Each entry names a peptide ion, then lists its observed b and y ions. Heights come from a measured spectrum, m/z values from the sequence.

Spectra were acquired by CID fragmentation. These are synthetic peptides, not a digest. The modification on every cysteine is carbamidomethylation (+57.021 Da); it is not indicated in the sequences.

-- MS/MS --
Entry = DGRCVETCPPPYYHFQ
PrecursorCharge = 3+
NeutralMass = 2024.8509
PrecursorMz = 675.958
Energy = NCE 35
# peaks
m/z 216.11, intensità 0.3 y3^2
m/z 245.10, intensità 0.8 b4^2
m/z 294.14, intensità 1.1 y2
m/z 329.16, intensità 0.6 b3
m/z 359.15, intensità 0.6 b6^2
m/z 379.17, intensità 0.4 y5^2
m/z 409.68, intensità 3.4 b7^2
m/z 431.20, intensità 1.6 y3
m/z 476.22, intensità 8.8 y7^2
m/z 489.19, intensità 0.6 b4
m/z 489.69, intensità 31.7 b8^2
m/z 524.75, intensità 100.0 y8^2
m/z 538.22, intensità 12.9 b9^2
m/z 586.74, intensità 5.7 b10^2
m/z 588.26, intensità 5.9 b5
m/z 594.27, intensità 6.1 y4
m/z 604.76, intensità 10.9 y9^2
m/z 635.27, intensità 5.2 b11^2
m/z 655.29, intensità 18.0 y10^2
m/z 717.30, intensità 6.1 b6
m/z 719.81, intensità 3.9 y11^2
m/z 757.33, intensità 3.0 y5
m/z 769.34, intensità 3.1 y12^2
m/z 798.33, intensità 3.6 b13^2
m/z 818.35, intensità 8.1 b7
m/z 849.36, intensità 1.9 y13^2
m/z 854.38, intensità 21.3 y6
m/z 866.86, intensità 3.4 b14^2
m/z 927.41, intensità 1.4 y14^2
m/z 940.40, intensità 42.2 b15^2
m/z 951.44, intensità 15.3 y7
m/z 978.38, intensità 48.6 b8
m/z 1048.49, intensità 31.7 y8
m/z 1075.43, intensità 1.8 b9
m/z 1172.48, intensità 0.3 b10
m/z 1208.52, intensità 0.6 y9
m/z 1309.57, intensità 0.2 y10
m/z 1595.66, intensità 0.1 b13

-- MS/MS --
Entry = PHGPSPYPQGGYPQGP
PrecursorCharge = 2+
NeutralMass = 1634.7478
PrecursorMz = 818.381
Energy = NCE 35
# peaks
m/z 235.12, intensità 0.8 b2
m/z 292.14, intensità 0.7 b3
m/z 301.15, intensità 0.9 y3
m/z 389.19, intensità 1.6 b4
m/z 398.20, intensità 36.9 y4
m/z 417.20, intensità 0.2 b8^2
m/z 476.23, intensità 4.2 b5
m/z 481.23, intensità 0.3 b9^2
m/z 509.74, intensità 0.4 b10^2
m/z 538.25, intensità 0.9 b11^2
m/z 561.27, intensità 5.6 y5
m/z 573.28, intensità 0.9 b6
m/z 618.29, intensità 1.3 y6
m/z 619.78, intensità 4.8 b12^2
m/z 668.31, intensità 3.9 b13^2
m/z 675.31, intensità 3.8 y7
m/z 732.34, intensità 63.3 b14^2
m/z 736.34, intensità 43.5 b7
m/z 760.85, intensità 59.7 b15^2
m/z 769.85, intensità 3.6 y15^2
m/z 803.37, intensità 1.2 y8
m/z 833.39, intensità 2.0 b8
m/z 900.42, intensità 43.8 y9
m/z 961.45, intensità 15.7 b9
m/z 1018.47, intensità 8.2 b10
m/z 1063.48, intensità 0.7 y10
m/z 1075.50, intensità 8.6 b11
m/z 1160.54, intensità 10.1 y11
m/z 1238.56, intensità 100.0 b12
m/z 1247.57, intensità 0.2 y12
m/z 1335.61, intensità 1.3 b13
m/z 1344.62, intensità 1.1 y13
m/z 1401.64, intensità 4.8 y14
m/z 1463.67, intensità 1.9 b14
m/z 1520.69, intensità 1.0 b15
m/z 1538.70, intensità 0.1 y15

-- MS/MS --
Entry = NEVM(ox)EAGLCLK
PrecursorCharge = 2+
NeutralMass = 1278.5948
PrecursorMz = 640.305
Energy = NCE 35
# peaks
m/z 244.09, intensità 23.9 b2
m/z 260.20, intensità 6.4 y2
m/z 331.19, intensità 1.1 y6^2
m/z 343.16, intensità 33.4 b3
m/z 395.71, intensità 0.6 y7^2
m/z 420.23, intensità 39.6 y3
m/z 469.23, intensità 6.9 y8^2
m/z 490.20, intensità 14.0 b4
m/z 518.76, intensità 57.9 y9^2
m/z 533.31, intensità 12.7 y4
m/z 583.28, intensità 6.2 y10^2
m/z 590.33, intensità 60.6 y5
m/z 619.24, intensità 20.3 b5
m/z 661.37, intensità 32.2 y6
m/z 690.28, intensità 19.5 b6
m/z 747.30, intensità 4.6 b7
m/z 790.41, intensità 46.1 y7
m/z 860.38, intensità 17.4 b8
m/z 937.45, intensità 100.0 y8
m/z 1020.41, intensità 11.3 b9
m/z 1036.52, intensità 72.2 y9
m/z 1133.50, intensità 16.2 b10
m/z 1165.56, intensità 0.3 y10

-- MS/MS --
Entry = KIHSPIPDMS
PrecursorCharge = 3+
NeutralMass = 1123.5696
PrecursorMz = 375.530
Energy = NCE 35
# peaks
m/z 106.05, intensità 0.2 y1
m/z 190.13, intensità 0.1 b3^2
m/z 233.64, intensità 1.2 b4^2
m/z 237.09, intensità 0.5 y2
m/z 242.19, intensità 0.3 b2
m/z 282.17, intensità 0.1 b5^2
m/z 338.71, intensità 5.0 b6^2
m/z 352.12, intensità 1.0 y3
m/z 379.25, intensità 0.8 b3
m/z 387.24, intensità 0.2 b7^2
m/z 442.20, intensità 0.1 y8^2
m/z 444.75, intensità 11.2 b8^2
m/z 449.17, intensità 0.8 y4
m/z 466.28, intensità 0.8 b4
m/z 498.74, intensità 0.3 y9^2
m/z 510.27, intensità 100.0 b9^2
m/z 562.25, intensità 0.1 y5
m/z 563.33, intensità 0.1 b5
m/z 659.31, intensità 0.1 y6
m/z 676.41, intensità 0.3 b6
m/z 773.47, intensità 0.1 b7
m/z 883.40, intensità 0.1 y8
m/z 888.49, intensità 0.1 b8

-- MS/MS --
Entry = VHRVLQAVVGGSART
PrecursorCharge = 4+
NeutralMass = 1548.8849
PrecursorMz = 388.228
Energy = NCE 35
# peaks
m/z 119.07, intensità 0.1 b2^2
m/z 120.07, intensità 0.7 y1
m/z 131.75, intensità 0.1 b3^3
m/z 164.77, intensità 0.1 b4^3
m/z 174.11, intensità 0.3 y3^2
m/z 197.12, intensità 0.2 b3^2
m/z 202.47, intensità 0.2 b5^3
m/z 217.62, intensità 2.7 y4^2
m/z 237.13, intensità 6.1 b2
m/z 245.15, intensità 0.2 b6^3
m/z 246.13, intensità 3.2 y5^2
m/z 268.83, intensità 0.5 b7^3
m/z 274.64, intensità 3.7 y6^2
m/z 276.17, intensità 2.0 y2
m/z 301.86, intensità 6.1 b8^3
m/z 303.20, intensità 0.8 b5^2
m/z 324.18, intensità 3.9 y7^2
m/z 334.88, intensità 7.1 b9^3
m/z 347.20, intensità 4.6 y3
m/z 353.89, intensità 11.5 b10^3
m/z 367.23, intensità 4.8 b6^2
m/z 372.89, intensità 10.2 b11^3
m/z 373.71, intensità 2.9 y8^2
m/z 401.90, intensità 2.4 b12^3
m/z 402.75, intensità 26.5 b7^2
m/z 409.23, intensità 0.5 y9^2
m/z 425.58, intensità 0.6 b13^3
m/z 434.24, intensità 4.0 y4
m/z 438.59, intensità 8.9 y13^3
m/z 452.28, intensità 100.0 b8^2
m/z 473.26, intensità 5.8 y10^2
m/z 477.62, intensità 2.9 b14^3
m/z 491.26, intensità 2.6 y5
m/z 492.30, intensità 1.6 b4
m/z 501.81, intensità 30.8 b9^2
m/z 529.80, intensità 0.4 y11^2
m/z 530.32, intensità 53.1 b10^2
m/z 548.28, intensità 5.9 y6
m/z 558.84, intensità 6.9 b11^2
m/z 602.35, intensità 0.8 b12^2
m/z 605.39, intensità 0.4 b5
m/z 647.35, intensità 0.6 y7
m/z 657.39, intensità 0.3 y13^2
m/z 733.45, intensità 0.1 b6
m/z 746.42, intensità 0.1 y8
m/z 804.48, intensità 0.6 b7
m/z 903.55, intensità 0.2 b8

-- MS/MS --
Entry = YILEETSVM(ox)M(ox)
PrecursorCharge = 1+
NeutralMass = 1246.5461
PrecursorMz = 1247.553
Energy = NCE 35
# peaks
m/z 390.24, intensità 1.8 b3
m/z 412.16, intensità 11.2 y3
m/z 499.19, intensità 26.6 y4
m/z 519.28, intensità 8.2 b4
m/z 600.24, intensità 47.9 y5
m/z 648.32, intensità 13.9 b5
m/z 729.28, intensità 22.3 y6
m/z 749.37, intensità 30.4 b6
m/z 836.40, intensità 27.4 b7
m/z 858.32, intensità 20.0 y7
m/z 935.47, intensità 100.0 b8
m/z 971.41, intensità 48.9 y8
m/z 1082.51, intensità 84.9 b9
m/z 1084.49, intensità 1.4 y9

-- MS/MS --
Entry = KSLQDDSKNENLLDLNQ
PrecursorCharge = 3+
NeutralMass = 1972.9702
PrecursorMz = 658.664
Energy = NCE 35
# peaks
m/z 216.13, intensità 0.4 b2
m/z 229.14, intensità 1.7 b4^2
m/z 261.12, intensità 4.1 y2
m/z 329.22, intensità 0.4 b3
m/z 344.17, intensità 1.6 b6^2
m/z 374.20, intensità 2.2 y3
m/z 387.69, intensità 0.2 b7^2
m/z 451.73, intensità 0.7 b8^2
m/z 457.28, intensità 1.7 b4
m/z 489.23, intensità 6.5 y4
m/z 508.75, intensità 1.2 b9^2
m/z 572.30, intensità 6.2 b5
m/z 573.28, intensità 5.6 b10^2
m/z 600.81, intensità 1.1 y10^2
m/z 602.31, intensità 4.4 y5
m/z 630.30, intensità 7.3 b11^2
m/z 644.33, intensità 1.6 y11^2
m/z 686.84, intensità 13.4 b12^2
m/z 687.33, intensità 19.9 b6
m/z 701.84, intensità 0.7 y12^2
m/z 715.40, intensità 1.4 y6
m/z 743.38, intensità 60.8 b13^2
m/z 759.36, intensità 0.6 y13^2
m/z 774.36, intensità 1.1 b7
m/z 800.89, intensità 50.6 b14^2
m/z 823.39, intensità 0.6 y14^2
m/z 829.44, intensità 1.5 y7
m/z 857.44, intensità 66.0 b15^2
m/z 879.93, intensità 0.6 y15^2
m/z 902.46, intensità 0.9 b8
m/z 914.46, intensità 100.0 b16^2
m/z 923.44, intensità 3.3 y16^2
m/z 958.48, intensità 0.2 y8
m/z 1016.50, intensità 0.3 b9
m/z 1072.53, intensità 0.4 y9
m/z 1145.54, intensità 0.1 b10
m/z 1200.62, intensità 0.1 y10
m/z 1372.67, intensità 0.1 b12
m/z 1402.68, intensità 0.1 y12
m/z 1485.75, intensità 0.1 b13

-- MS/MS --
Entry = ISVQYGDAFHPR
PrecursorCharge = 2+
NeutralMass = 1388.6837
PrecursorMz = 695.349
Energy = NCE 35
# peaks
m/z 201.12, intensità 3.6 b2
m/z 272.17, intensità 51.7 y2
m/z 300.19, intensità 3.1 b3
m/z 400.20, intensità 7.1 y7^2
m/z 409.23, intensità 33.3 y3
m/z 428.25, intensità 10.9 b4
m/z 481.73, intensità 4.2 y8^2
m/z 545.76, intensità 28.3 y9^2
m/z 556.30, intensità 22.8 y4
m/z 591.31, intensità 12.5 b5
m/z 595.29, intensità 72.6 y10^2
m/z 608.29, intensità 14.1 b11^2
m/z 627.34, intensità 51.0 y5
m/z 638.81, intensità 71.5 y11^2
m/z 648.34, intensità 15.2 b6
m/z 742.36, intensità 15.8 y6
m/z 763.36, intensità 19.7 b7
m/z 799.38, intensità 81.3 y7
m/z 834.40, intensità 14.2 b8
m/z 962.45, intensità 100.0 y8
m/z 981.47, intensità 13.6 b9
m/z 1090.51, intensità 31.5 y9
m/z 1118.53, intensità 59.9 b10
m/z 1189.57, intensità 9.0 y10
m/z 1215.58, intensità 7.7 b11
m/z 1276.61, intensità 2.1 y11

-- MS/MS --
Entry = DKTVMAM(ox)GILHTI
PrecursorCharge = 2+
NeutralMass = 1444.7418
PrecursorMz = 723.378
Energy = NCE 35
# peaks
m/z 233.15, intensità 4.1 y2
m/z 244.13, intensità 13.1 b2
m/z 327.20, intensità 4.3 y6^2
m/z 345.18, intensità 8.6 b3
m/z 370.21, intensità 12.4 y3
m/z 397.18, intensità 0.9 b7^2
m/z 436.24, intensità 0.8 y8^2
m/z 444.25, intensità 15.4 b4
m/z 482.24, intensità 1.6 b9^2
m/z 483.29, intensità 11.6 y4
m/z 575.29, intensità 28.3 b5
m/z 596.38, intensità 8.3 y5
m/z 607.31, intensità 62.3 b11^2
m/z 646.32, intensità 20.0 b6
m/z 653.40, intensità 24.5 y6
m/z 657.83, intensità 100.0 b12^2
m/z 665.86, intensità 47.1 y12^2
m/z 793.36, intensità 12.3 b7
m/z 800.43, intensità 20.4 y7
m/z 850.38, intensità 8.6 b8
m/z 871.47, intensità 49.9 y8
m/z 963.46, intensità 25.7 b9
m/z 1002.51, intensità 53.4 y9
m/z 1076.55, intensità 34.6 b10
m/z 1101.58, intensità 24.2 y10
m/z 1202.63, intensità 31.9 y11
m/z 1213.61, intensità 6.8 b11
m/z 1314.65, intensità 1.6 b12

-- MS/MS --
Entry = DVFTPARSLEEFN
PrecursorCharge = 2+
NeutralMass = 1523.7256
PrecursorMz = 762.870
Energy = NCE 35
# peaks
m/z 215.10, intensità 0.2 b2
m/z 280.13, intensità 11.8 y2
m/z 362.17, intensità 6.5 b3
m/z 394.21, intensità 0.2 b7^2
m/z 409.17, intensità 5.7 y3
m/z 447.72, intensità 0.1 y7^2
m/z 463.22, intensità 20.5 b4
m/z 483.24, intensità 0.2 y8^2
m/z 494.27, intensità 0.3 b9^2
m/z 531.76, intensità 10.2 y9^2
m/z 538.21, intensità 7.6 y4
m/z 558.79, intensità 1.8 b10^2
m/z 560.27, intensità 0.5 b5
m/z 582.29, intensità 7.9 y10^2
m/z 623.31, intensità 44.2 b11^2
m/z 631.31, intensità 3.4 b6
m/z 651.30, intensità 2.0 y5
m/z 655.82, intensità 30.4 y11^2
m/z 696.84, intensità 100.0 b12^2
m/z 705.36, intensità 2.5 y12^2
m/z 738.33, intensità 4.6 y6
m/z 787.41, intensità 6.9 b7
m/z 874.44, intensità 3.1 b8
m/z 894.43, intensità 4.1 y7
m/z 965.47, intensità 1.6 y8
m/z 987.53, intensità 22.5 b9
m/z 1062.52, intensità 53.8 y9
m/z 1116.57, intensità 28.8 b10
m/z 1163.57, intensità 14.4 y10
m/z 1245.61, intensità 38.3 b11
m/z 1310.64, intensità 2.1 y11
m/z 1392.68, intensità 8.3 b12
m/z 1409.71, intensità 0.1 y12

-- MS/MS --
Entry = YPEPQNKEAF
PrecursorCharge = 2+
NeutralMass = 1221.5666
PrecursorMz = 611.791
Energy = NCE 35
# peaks
m/z 166.09, intensità 0.1 y1
m/z 237.12, intensità 10.0 y2
m/z 261.12, intensità 19.3 b2
m/z 304.66, intensità 0.1 y5^2
m/z 366.17, intensità 1.5 y3
m/z 368.68, intensità 0.4 y6^2
m/z 390.17, intensità 44.3 b3
m/z 417.21, intensità 10.0 y7^2
m/z 429.21, intensità 2.8 b7^2
m/z 481.73, intensità 2.1 y8^2
m/z 487.22, intensità 1.0 b4
m/z 493.73, intensità 16.3 b8^2
m/z 494.26, intensità 10.6 y4
m/z 529.25, intensità 89.1 b9^2
m/z 530.26, intensità 45.5 y9^2
m/z 615.28, intensità 5.6 b5
m/z 729.32, intensità 12.1 b6
m/z 736.36, intensità 1.5 y6
m/z 833.42, intensità 100.0 y7
m/z 857.42, intensità 16.7 b7
m/z 962.46, intensità 12.0 y8
m/z 986.46, intensità 12.5 b8
m/z 1057.49, intensità 19.1 b9
m/z 1059.51, intensità 2.8 y9

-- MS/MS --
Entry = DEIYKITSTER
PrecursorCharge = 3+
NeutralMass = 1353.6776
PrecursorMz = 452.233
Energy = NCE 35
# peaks
m/z 175.12, intensità 0.4 y1
m/z 203.11, intensità 0.3 y3^2
m/z 245.08, intensità 21.4 b2
m/z 297.15, intensità 2.3 y5^2
m/z 304.16, intensità 1.1 y2
m/z 325.16, intensità 0.2 b5^2
m/z 353.69, intensità 0.8 y6^2
m/z 358.16, intensità 5.9 b3
m/z 381.71, intensità 0.8 b6^2
m/z 405.21, intensità 3.0 y3
m/z 417.74, intensità 4.6 y7^2
m/z 432.23, intensità 4.1 b7^2
m/z 475.75, intensità 0.5 b8^2
m/z 492.24, intensità 8.4 y4
m/z 499.27, intensità 46.0 y8^2
m/z 521.22, intensità 1.5 b4
m/z 526.27, intensità 0.2 b9^2
m/z 555.81, intensità 100.0 y9^2
m/z 593.29, intensità 4.0 y5
m/z 620.33, intensità 0.6 y10^2
m/z 649.32, intensità 1.8 b5
m/z 706.37, intensità 1.1 y6
m/z 762.40, intensità 1.5 b6
m/z 834.47, intensità 0.1 y7
m/z 863.45, intensità 0.4 b7
m/z 950.48, intensità 0.1 b8
m/z 1051.53, intensità 0.1 b9

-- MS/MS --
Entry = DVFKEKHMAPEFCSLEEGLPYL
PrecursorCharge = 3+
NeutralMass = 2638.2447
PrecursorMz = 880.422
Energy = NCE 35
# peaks
m/z 295.17, intensità 0.8 y2
m/z 310.16, intensità 0.2 b5^2
m/z 362.17, intensità 0.1 b3
m/z 374.21, intensità 1.0 b6^2
m/z 392.22, intensità 11.5 y3
m/z 490.27, intensità 0.4 b4
m/z 505.30, intensità 1.2 y4
m/z 508.26, intensità 1.8 b8^2
m/z 543.77, intensità 1.0 b9^2
m/z 562.32, intensità 0.7 y5
m/z 592.30, intensità 0.7 b10^2
m/z 619.31, intensità 1.0 b5
m/z 656.82, intensità 1.5 b11^2
m/z 691.37, intensità 1.1 y6
m/z 730.36, intensità 2.2 b12^2
m/z 747.40, intensità 1.2 b6
m/z 810.37, intensità 1.4 b13^2
m/z 820.41, intensità 1.2 y7
m/z 853.89, intensità 4.2 b14^2
m/z 884.46, intensità 0.2 b7
m/z 910.43, intensità 1.3 b15^2
m/z 933.49, intensità 0.2 y8
m/z 974.95, intensità 3.7 b16^2
m/z 1015.50, intensità 0.6 b8
m/z 1020.52, intensità 1.0 y9
m/z 1039.47, intensità 3.9 b17^2
m/z 1067.98, intensità 3.0 b18^2
m/z 1075.50, intensità 0.7 y18^2
m/z 1086.54, intensità 1.1 b9
m/z 1124.52, intensità 100.0 b19^2
m/z 1139.55, intensità 0.8 y19^2
m/z 1173.05, intensità 0.5 b20^2
m/z 1180.56, intensità 0.3 y10
m/z 1183.59, intensità 1.7 b10
m/z 1254.58, intensità 3.7 b21^2
m/z 1262.62, intensità 0.5 y21^2
m/z 1312.64, intensità 0.3 b11
m/z 1327.62, intensità 0.5 y11
m/z 1456.67, intensità 0.1 y12
m/z 1459.70, intensità 0.3 b12
m/z 1553.72, intensità 0.5 y13
m/z 1624.76, intensità 0.3 y14